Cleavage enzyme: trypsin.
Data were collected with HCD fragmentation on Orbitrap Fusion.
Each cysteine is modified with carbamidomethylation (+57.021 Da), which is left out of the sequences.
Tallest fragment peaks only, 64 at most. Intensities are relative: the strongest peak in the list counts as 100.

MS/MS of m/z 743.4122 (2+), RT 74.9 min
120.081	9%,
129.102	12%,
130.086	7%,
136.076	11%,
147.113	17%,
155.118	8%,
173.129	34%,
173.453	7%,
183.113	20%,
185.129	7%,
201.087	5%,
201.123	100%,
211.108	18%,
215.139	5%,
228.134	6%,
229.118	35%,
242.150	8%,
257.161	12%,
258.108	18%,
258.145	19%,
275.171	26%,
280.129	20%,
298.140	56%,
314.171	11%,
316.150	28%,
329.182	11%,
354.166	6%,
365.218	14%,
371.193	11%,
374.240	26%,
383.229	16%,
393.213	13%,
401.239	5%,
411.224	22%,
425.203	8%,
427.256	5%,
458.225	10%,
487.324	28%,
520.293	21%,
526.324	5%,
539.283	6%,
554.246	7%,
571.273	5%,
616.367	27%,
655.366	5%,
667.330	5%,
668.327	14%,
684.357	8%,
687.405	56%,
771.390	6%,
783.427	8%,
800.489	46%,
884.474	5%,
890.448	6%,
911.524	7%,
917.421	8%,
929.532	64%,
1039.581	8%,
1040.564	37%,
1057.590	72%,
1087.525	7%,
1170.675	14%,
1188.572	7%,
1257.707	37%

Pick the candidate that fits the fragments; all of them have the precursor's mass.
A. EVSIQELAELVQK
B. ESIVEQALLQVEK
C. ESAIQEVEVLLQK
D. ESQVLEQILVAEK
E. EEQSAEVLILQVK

Option A.

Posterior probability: 0.99
Fragment matches: 147.113 [y1], 275.171 [y2], 374.240 [y3], 487.324 [y4], 616.367 [y5], 687.405 [y6], 800.489 [y7], 929.532 [y8], 1057.590 [y9], 1170.675 [y10], 1257.707 [y11], 229.118 [b2], 316.150 [b3], 129.102 [y1-18], 130.086 [y1-17], 257.161 [y2-18], 258.145 [y2-17], 911.524 [y8-18], 1039.581 [y9-18], 1040.564 [y9-17], 520.293 [y9-18^2+], 211.108 [b2-18], 298.140 [b3-18], 411.224 [b4-18], 539.283 [b5-18], 668.327 [b6-18], 201.123 [a2], 185.129 [internal LA], 201.087 [internal AE], 228.134 [internal VQ], 242.150 [internal IQ], 258.108 [internal QE], 314.171 [internal ELA], 329.182 [internal SIQ], 371.193 [internal IQE], 427.256 [internal LAEL], 458.225 [internal SIQE]